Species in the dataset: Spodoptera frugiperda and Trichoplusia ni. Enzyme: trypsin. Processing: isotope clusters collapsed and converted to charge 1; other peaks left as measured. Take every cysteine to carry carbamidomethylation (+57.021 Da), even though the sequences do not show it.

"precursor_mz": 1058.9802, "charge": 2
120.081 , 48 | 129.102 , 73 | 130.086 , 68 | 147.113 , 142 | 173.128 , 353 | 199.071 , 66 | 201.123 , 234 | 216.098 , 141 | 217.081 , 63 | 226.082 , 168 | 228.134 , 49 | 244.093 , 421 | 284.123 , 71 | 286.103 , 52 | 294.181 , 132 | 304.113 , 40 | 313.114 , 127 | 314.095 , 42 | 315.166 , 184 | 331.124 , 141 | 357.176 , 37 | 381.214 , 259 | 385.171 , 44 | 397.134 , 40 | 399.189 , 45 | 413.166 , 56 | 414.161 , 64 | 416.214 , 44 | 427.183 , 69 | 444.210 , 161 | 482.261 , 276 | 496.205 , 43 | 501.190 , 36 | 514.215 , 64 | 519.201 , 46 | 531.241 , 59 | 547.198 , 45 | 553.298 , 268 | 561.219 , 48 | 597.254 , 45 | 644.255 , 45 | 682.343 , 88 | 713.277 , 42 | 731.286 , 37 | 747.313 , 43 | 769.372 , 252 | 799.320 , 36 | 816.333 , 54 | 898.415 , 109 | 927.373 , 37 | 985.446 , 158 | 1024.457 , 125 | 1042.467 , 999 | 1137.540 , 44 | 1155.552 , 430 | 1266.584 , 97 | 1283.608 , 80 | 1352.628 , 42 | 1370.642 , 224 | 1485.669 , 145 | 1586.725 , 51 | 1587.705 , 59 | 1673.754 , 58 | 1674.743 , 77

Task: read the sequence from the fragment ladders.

The precursor, m/z 1058.9802 with charge state 2+, has neutral mass 2115.946 Da.

Reading the y ions from the C-terminus, with water plus a proton (19.018) as the start:
y1 147.113: +128.095 = K
y2 294.181: +147.068 = F
y3 381.214: +87.033 = S
y4 482.261: +101.047 = T
y5 553.298: +71.037 = A
y6 682.343: +129.045 = E
y7 769.372: +87.029 = S
y8 898.415: +129.043 = E
y9 985.446: +87.031 = S
y10 1042.467: +57.021 = G
y11 1155.552: +113.085 = L/I
y12 1283.608: +128.056 = Q
y13 1370.642: +87.034 = S
y14 1485.669: +115.027 = D
y15 1586.725: +101.056 = T
y16 1673.754: +87.029 = S
Final y -> MH+: 443.20 = an unassigned stretch

The b series goes from the N-terminus, and its starting value is a proton (1.007):
b2 201.123: +200.116 = a gap that fits L/I + S, or T + V (order open)
b3 315.166: +114.043 = N
b4 444.210: +129.044 = E
b5 531.241: +87.031 = S
b7 747.313: +216.072 = a gap that fits D + T, or E + S (order open)

Sequence with mass gaps: [gap 200.116]NESTDSQLGSESEATSFK. Mass does not tell L from I, so L stands for either.

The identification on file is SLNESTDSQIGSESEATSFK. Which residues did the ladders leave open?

SL accounts for the 200.116 gap (calc. 200.116).
The whole peptide comes to 2115.944 Da, against 2115.946 measured.

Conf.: very high, 99%
Labelled peaks:
imm. F 120.081
y_1-H2O 129.102
y_1-NH3 130.086
y_1 147.113
a_2 173.128
int. ES-H2O 199.071
b_2 201.123
int. SQ 216.098
int. ES 217.081
int. NE-H2O 226.082
int. LN 228.134
int. NE 244.093
int. STD-H2O 286.103
y_2 294.181
int. STD 304.113
int. NES-H2O 313.114
b_3 315.166
int. NES 331.124
int. LNE 357.176
y_3 381.214
a_4 416.214
b_4-NH3 427.183
b_4 444.210
y_4 482.261
b_5-NH3 514.215
b_5 531.241
y_5 553.298
y_6 682.343
b_7 747.313
y_7 769.372
b_8-H2O 816.333
y_8 898.415
y_9 985.446
y_10-H2O 1024.457
y_10 1042.467
y_11-H2O 1137.540
y_11 1155.552
y_12-NH3 1266.584
y_12 1283.608
y_13-H2O 1352.628
y_13 1370.642
y_14 1485.669
y_15 1586.725
y_15 isotope 1587.705
y_16 1673.754
y_16 isotope 1674.743